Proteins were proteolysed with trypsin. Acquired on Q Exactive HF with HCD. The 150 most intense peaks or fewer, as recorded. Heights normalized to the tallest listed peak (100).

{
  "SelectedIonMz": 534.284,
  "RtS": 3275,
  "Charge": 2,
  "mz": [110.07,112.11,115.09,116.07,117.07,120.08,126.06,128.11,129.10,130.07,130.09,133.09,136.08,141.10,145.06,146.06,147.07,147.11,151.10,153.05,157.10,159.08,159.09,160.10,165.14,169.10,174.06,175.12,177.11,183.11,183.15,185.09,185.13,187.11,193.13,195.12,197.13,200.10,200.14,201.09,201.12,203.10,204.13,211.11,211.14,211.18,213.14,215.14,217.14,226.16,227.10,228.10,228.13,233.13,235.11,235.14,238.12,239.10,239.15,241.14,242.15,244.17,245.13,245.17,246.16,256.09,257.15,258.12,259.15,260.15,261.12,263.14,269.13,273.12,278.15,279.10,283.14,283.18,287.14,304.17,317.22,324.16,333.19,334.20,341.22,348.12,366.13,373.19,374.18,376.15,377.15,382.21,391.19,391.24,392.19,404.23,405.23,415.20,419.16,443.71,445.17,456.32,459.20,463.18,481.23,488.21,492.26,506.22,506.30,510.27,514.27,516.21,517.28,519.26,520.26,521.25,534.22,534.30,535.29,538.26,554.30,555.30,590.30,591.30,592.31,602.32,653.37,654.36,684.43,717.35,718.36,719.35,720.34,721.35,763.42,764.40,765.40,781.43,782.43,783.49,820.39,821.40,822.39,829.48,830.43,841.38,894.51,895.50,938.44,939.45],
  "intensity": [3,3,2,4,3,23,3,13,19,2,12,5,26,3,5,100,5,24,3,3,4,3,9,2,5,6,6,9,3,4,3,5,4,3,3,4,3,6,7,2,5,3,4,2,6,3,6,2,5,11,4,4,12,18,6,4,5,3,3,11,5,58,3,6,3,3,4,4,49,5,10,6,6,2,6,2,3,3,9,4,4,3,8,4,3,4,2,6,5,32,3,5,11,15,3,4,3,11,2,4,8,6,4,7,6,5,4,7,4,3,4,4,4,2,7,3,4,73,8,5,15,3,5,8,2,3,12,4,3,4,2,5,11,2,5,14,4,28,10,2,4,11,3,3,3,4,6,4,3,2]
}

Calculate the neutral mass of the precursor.
In daltons, 1066.553, from (m/z − 1.00728) × 2.

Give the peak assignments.
147.11 (y1 +K) | 244.17 (y2 +P) | 391.24 (y3 +F) | 554.30 (y4 +Y) | 653.37 (y5 +V) | 781.43 (y6 +Q) | 894.51 (y7 +I) | 174.06 (b1 +(ac)-M) | 287.14 (b2 +I) | 415.20 (b3 +Q) | 514.27 (b4 +V) | 129.10 (y1-18) | 130.09 (y1-17) | 226.16 (y2-18) | 764.40 (y6-17) | 269.13 (b2-18) | 146.06 (a1) | 259.15 (a2) | 200.14 (int QV-28) | 228.13 (int QV) | 235.14 (int VY-28) | 242.15 (int IQ) | 245.13 (int FP) | 263.14 (int VY) | 341.22 (int IQV) | 538.26 (int QVYF) | 120.08 (F immonium) | 136.08 (Y immonium) | 147.07 (a1+i) | 245.17 (y2+i) | 260.15 (a2+i) | 555.30 (y4+i) | 654.36 (y5+i) | 765.40 (y6-17+i) | 782.43 (y6+i)

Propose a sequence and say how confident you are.
  (ac)-MIQVYFPK - very likely